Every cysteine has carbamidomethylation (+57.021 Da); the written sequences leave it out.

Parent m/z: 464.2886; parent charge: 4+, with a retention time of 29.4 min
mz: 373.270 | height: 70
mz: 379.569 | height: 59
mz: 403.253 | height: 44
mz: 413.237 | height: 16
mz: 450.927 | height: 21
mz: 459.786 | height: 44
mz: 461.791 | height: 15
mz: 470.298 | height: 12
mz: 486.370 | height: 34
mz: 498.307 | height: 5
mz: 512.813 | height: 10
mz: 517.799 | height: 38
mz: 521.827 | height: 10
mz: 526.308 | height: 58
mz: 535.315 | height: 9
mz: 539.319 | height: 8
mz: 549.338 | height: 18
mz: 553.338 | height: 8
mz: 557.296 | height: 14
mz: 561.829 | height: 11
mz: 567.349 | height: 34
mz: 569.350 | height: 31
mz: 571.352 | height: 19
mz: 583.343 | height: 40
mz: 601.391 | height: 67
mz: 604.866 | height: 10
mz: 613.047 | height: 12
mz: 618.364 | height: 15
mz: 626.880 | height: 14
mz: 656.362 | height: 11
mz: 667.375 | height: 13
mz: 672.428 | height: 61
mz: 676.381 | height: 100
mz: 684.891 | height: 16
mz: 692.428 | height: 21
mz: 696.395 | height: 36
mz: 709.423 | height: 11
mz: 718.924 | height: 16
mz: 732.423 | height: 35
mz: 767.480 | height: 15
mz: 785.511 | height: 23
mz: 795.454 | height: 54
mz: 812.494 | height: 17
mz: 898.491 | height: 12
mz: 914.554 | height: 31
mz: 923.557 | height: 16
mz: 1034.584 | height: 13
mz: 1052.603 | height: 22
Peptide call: QLTKLEVKEIADILLK, probability 0.99
Mods: none; Intensity explained: 63%; Bonds covered: 7 of 15; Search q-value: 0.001; Neutral mass: 1853.125 Da
Peak assignments:
- int. IADI, 413.237
- p-H2O⁴⁺, 459.786
- b(8)-H2O²⁺, 461.791
- int. KLEV, 470.298
- y(4), 486.370
- y(9)²⁺, 521.827
- b(9)-H2O²⁺, 526.308
- b(9)²⁺, 535.315
- b(5)-NH3, 567.349
- b(10)-NH3²⁺, 583.343
- y(5), 601.391
- b(11)-H2O²⁺, 618.364
- y(11)-H2O²⁺, 626.880
- y(6), 672.428
- b(12)-NH3²⁺, 676.381
- b(12)²⁺, 684.891
- y(12)²⁺, 692.428
- b(6)-NH3, 696.395
- b(13)-H2O²⁺, 732.423
- y(7), 785.511
- b(7)-NH3, 795.454
- b(7), 812.494
- y(8), 914.554
- b(8)-NH3, 923.557
- b(9)-NH3, 1052.603

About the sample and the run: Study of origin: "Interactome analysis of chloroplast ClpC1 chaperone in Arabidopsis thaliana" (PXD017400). The analysed material came from Arabidopsis thaliana. Sample details: material: rosette leaf, StrepTactin affinity eluate. Proteins were cut into peptides with trypsin. Data acquired on Q Exactive.